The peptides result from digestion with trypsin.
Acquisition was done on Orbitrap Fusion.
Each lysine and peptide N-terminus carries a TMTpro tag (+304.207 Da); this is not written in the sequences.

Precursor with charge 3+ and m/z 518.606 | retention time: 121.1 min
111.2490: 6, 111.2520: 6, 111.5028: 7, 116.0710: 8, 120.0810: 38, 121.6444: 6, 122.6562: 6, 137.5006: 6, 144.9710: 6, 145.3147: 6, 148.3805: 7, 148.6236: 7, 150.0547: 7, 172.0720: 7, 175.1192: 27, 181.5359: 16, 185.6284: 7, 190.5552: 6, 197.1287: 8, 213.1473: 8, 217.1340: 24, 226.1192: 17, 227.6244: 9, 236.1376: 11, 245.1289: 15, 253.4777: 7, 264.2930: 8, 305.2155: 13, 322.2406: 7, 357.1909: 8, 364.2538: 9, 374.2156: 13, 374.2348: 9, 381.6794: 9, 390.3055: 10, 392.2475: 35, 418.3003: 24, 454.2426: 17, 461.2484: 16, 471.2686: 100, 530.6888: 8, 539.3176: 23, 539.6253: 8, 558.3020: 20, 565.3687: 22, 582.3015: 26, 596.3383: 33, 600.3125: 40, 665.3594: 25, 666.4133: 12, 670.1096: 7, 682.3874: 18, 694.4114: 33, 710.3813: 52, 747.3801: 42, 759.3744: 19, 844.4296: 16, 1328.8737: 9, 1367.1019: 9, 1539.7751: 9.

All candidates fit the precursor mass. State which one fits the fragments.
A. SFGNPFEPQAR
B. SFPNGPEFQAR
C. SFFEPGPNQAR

A
Series b and y, matched ions: 11 for A, 5 for B and 4 for C.

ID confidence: very high, 99%
Peak assignments: immonium F at 120.0810 | int(GN) at 172.0720 | y1 at 175.1192 | int(PF-CO) at 217.1340 | int(PQ) at 226.1192 | y4-NH3²⁺ at 227.6244 | y4²⁺ at 236.1376 | int(PF) at 245.1289 | whole tag at 305.2155 | y3-NH3 at 357.1909 | a1 at 364.2538 | y3 at 374.2156 | b1 at 392.2475 | y4-NH3 at 454.2426 | y4 at 471.2686 | b2 at 539.3176 | y5-H2O at 582.3015 | b3 at 596.3383 | y5 at 600.3125 | a4 at 682.3874 | b4 at 710.3813 | y6 at 747.3801 | y7 at 844.4296